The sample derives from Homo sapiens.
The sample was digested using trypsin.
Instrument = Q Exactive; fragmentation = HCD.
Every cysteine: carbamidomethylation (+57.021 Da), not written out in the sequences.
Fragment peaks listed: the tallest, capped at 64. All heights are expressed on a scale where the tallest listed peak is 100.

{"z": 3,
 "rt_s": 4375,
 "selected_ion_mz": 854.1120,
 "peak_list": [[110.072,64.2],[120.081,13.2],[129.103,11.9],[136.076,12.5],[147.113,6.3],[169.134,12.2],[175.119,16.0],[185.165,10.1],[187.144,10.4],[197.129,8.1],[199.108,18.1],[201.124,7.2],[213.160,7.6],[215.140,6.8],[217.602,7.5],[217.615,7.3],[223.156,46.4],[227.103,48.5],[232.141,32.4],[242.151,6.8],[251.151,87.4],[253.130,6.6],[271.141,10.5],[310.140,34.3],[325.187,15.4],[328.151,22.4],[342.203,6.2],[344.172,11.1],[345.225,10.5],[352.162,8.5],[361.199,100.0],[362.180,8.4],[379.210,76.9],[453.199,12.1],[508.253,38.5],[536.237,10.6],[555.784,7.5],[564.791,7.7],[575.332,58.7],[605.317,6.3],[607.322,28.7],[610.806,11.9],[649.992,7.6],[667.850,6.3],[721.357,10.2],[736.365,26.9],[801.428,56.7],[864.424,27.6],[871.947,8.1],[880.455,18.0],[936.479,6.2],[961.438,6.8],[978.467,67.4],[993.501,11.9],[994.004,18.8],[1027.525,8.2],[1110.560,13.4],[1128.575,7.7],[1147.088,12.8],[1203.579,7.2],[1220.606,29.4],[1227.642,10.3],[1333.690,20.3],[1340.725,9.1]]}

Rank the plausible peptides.
1. HLQPVPEPETVLK(gg)NQEVEFGR, probability 98%

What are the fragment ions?
110.072 (imm H) | 120.081 (imm F) | 169.134 (int(PV-CO)) | 175.119 (y1) | 185.165 (int(VL-CO)) | 197.129 (int(PV)) | 199.108 (int(PE-CO)) | 201.124 (int(TV)) | 213.160 (int(VL)) | 223.156 (a2) | 227.103 (int(PE)) | 232.141 (y2) | 242.151 (int(LQ)) | 251.151 (b2) | 310.140 (int(PET-H2O)) | 325.187 (int(QPV)) | 328.151 (int(PET)) | 361.199 (b3-H2O) | 362.180 (b3-NH3) | 379.210 (b3) | 453.199 (int(PEPE)) | 508.253 (y4) | 555.784 (b10-H2O^2) | 564.791 (b10^2) | 575.332 (b5) | 605.317 (b11-H2O^2) | 607.322 (y5) | 610.806 (y9^2) | 736.365 (y6) | 801.428 (b7) | 864.424 (y7) | 871.947 (y14-NH3^2) | 880.455 (y14^2) | 961.438 (y8-NH3) | 978.467 (y8) | 993.501 (y16^2) | 994.004 (y16^2 isotope) | 1027.525 (b9) | 1110.560 (b10-H2O) | 1128.575 (b10) | 1147.088 (y19-NH3^2) | 1203.579 (y9-NH3) | 1220.606 (y9) | 1227.642 (b11) | 1333.690 (y10) | 1340.725 (b12)

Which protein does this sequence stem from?
Iron-responsive element-binding protein 2 (IREB2, P48200), residues 204 to 224.

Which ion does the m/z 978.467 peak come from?
The m/z 978.467 peak is y8, meaning the last 8 residues (NQEVEFGR), charge 1+.